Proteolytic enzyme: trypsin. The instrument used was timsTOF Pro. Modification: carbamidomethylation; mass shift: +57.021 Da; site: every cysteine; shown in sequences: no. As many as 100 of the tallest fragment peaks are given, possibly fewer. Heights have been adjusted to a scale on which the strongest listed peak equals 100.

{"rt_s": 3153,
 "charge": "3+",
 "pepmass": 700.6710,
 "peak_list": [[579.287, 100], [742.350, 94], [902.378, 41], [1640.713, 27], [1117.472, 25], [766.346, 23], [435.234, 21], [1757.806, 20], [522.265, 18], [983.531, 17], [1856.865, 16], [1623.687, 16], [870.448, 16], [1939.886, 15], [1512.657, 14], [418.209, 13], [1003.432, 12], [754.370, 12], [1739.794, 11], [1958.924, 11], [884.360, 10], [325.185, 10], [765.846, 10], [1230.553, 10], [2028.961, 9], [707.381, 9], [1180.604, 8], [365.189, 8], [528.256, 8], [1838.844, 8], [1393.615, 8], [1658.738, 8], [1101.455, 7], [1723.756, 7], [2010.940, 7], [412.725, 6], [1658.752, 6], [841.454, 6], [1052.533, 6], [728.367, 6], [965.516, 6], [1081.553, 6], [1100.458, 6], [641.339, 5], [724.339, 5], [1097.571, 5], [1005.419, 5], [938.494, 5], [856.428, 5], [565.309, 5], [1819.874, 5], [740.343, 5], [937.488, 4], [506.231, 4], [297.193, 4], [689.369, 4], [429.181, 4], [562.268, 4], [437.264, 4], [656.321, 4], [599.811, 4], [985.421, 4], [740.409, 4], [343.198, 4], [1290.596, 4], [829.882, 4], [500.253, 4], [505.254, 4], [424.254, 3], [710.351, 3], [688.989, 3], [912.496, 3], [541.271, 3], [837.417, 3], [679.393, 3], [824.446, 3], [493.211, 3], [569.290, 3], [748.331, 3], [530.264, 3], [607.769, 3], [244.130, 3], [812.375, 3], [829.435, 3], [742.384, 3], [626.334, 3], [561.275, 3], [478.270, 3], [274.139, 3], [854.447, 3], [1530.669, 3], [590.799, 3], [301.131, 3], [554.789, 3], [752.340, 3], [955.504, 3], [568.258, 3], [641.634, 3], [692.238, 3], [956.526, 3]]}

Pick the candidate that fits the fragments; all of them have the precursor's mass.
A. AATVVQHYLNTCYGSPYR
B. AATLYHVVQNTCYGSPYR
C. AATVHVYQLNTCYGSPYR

The answer is A. Matches (b and y ions) = 23 for A, 13 for B and 18 for C.

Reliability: 99%
Assignments: 579.29 is y5, 742.35 is y6, 902.38 is y7, 1640.71 is y13-H2O, 1117.47 is y9, 435.23 is y3, 1757.81 is y14, 522.27 is y4, 983.53 is b9, 1856.87 is y15, 870.45 is b8, 1939.89 is y16-H2O, 1512.66 is y12-H2O, 418.21 is y3-NH3, 1003.43 is y8, 1739.79 is y14-H2O, 884.36 is y7-H2O, 325.19 is b4-H2O, 765.85 is y12++, 1230.55 is y10, 2028.96 is y17, 707.38 is b7, 1180.60 is b11-H2O, 365.19 is int. VQH, 528.26 is int. VQHY, 1838.84 is y15-H2O, 1393.62 is y11, 1658.74 is y13, 1101.46 is y9-NH3 isotope, 2010.94 is y17-H2O, 965.52 is b9-H2O, 1100.46 is y9-NH3, 724.34 is y6-H2O, 1097.57 is b10, 689.37 is b7-H2O, 562.27 is y5-NH3, 599.81 is b11++, 985.42 is y8-H2O, 343.20 is b4, 829.88 is y13++, 424.25 is b5-H2O, 493.21 is y8-H2O++, 244.13 is b3, 561.28 is y5-H2O, 1530.67 is y12, 590.80 is b11-H2O++, 301.13 is int. HY